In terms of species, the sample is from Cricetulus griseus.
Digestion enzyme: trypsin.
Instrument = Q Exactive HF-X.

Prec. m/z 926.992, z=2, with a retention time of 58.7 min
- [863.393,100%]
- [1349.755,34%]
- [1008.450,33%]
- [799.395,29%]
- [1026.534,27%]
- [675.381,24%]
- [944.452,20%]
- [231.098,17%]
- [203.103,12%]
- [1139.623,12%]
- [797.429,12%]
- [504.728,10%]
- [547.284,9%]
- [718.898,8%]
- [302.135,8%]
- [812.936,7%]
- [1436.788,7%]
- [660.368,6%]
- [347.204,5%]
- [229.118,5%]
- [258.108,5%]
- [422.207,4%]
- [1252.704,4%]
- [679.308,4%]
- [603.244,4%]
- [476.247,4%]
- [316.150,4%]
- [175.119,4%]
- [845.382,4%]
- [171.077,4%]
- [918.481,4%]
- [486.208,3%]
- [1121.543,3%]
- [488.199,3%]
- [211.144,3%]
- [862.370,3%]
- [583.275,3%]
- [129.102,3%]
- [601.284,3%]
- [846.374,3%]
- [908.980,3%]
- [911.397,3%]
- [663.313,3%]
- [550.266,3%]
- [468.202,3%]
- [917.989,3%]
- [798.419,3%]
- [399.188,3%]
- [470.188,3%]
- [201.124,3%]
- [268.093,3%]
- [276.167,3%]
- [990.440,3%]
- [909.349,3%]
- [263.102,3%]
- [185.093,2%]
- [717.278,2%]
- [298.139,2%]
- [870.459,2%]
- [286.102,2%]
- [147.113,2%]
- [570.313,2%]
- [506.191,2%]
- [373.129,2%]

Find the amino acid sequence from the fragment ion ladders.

For precursor m/z 926.992 and charge 2+: neutral mass 1851.969 Da.

Take water plus a proton (19.018) as the start and read the y series from the C-terminus:
y1 175.119: +156.101 = R
y2 276.167: +101.048 = T
y3 347.204: +71.037 = A
y4 476.247: +129.043 = E
y5 547.284: +71.037 = A
y6 660.368: +113.084 = L/I
y7 797.429: +137.061 = H
y9 1026.534: +229.105 = perhaps Q + T (order unknown)
y10 1139.623: +113.089 = L/I
y11 1252.704: +113.081 = L/I
y12 1349.755: +97.051 = P
y13 1436.788: +87.033 = S
Spacing between the final y ion and MH+: 416.19 = a stretch of undetermined residues

b ions read from the N-terminal end; the starting point is a proton (1.007):
b2 229.118: +228.111 = perhaps D + L/I, or E + V, or M + P (order unknown)
b3 316.150: +87.032 = S
b 601.284: +285.134 = perhaps E + R, or V + W (order unknown)

The complement of y 1436.788 lies 101.05 from b 316.150: T

Putting the steps together: [228.111]STSPLL[229.105]HLAEATR. This is not a full sequence. Any L could be I.

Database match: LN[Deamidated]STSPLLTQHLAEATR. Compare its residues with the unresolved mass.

228.111 = LN[Deamidated] (calculated 228.111)
229.105 = TQ (calculated 229.106)
Calculated mass 1851.969 Da; observed 1851.969 Da.

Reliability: near certain
Ion assignments: 175.119 is y1, 276.167 is y2, 347.204 is y3, 476.247 is y4, 547.284 is y5, 660.368 is y6, 797.429 is y7, 1026.534 is y9, 1139.623 is y10, 570.313 is y10++, 1252.704 is y11, 1349.755 is y12, 675.381 is y12++, 1436.788 is y13, 718.898 is y13++, 812.936 is y15++, 870.459 is y16++, 229.118 is b2, 316.150 is b3, 601.284 is b6, 298.139 is b3-H2O, 399.188 is b4-H2O, 583.275 is b6-H2O, 201.124 is a2, 917.989 is precursor-H2O++, 918.481 is precursor-NH3++, 302.135 is internal EAT